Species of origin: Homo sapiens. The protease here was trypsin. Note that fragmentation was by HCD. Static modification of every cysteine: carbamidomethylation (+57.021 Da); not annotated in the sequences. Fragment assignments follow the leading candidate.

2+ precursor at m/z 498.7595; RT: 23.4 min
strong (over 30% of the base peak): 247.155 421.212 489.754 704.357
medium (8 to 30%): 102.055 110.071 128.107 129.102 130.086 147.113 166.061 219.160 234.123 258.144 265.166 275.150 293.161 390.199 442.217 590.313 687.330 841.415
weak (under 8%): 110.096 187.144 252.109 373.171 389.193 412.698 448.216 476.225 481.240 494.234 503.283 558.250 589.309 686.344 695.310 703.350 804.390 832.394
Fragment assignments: 147.113: y1, 390.199: y3, 503.283: y4, 590.313: y5, 704.357: y6, 841.415: y7, 421.212: y7²⁺, 293.161: b2, 494.234: b4, 129.102: y1-H2O, 130.086: y1-NH3, 258.144: y2-H2O, 373.171: y3-NH3, 686.344: y6-H2O, 687.330: y6-NH3, 412.698: y7-NH3²⁺, 275.150: b2-H2O, 389.193: b3-H2O, 476.225: b4-H2O, 589.309: b5-H2O, 703.350: b6-H2O, 832.394: b7-H2O, 128.107: a1, 265.166: a2, 489.754: p-H2O²⁺, 252.109: int. HN, 102.055: imm(E), 110.071: imm(H)
Peptide call: (ac)-LHNSLNEK (99%)
Elemental formula: C42H69N13O15
Monoisotopic mass: 995.5036 Da
Explained intensity: 80%
Source protein: E3 UFM1-protein ligase 1 (UFL1, O94874)
Organism: Homo sapiens
Observed mass: 995.504 Da
Order not shown by the fragments: N6-E7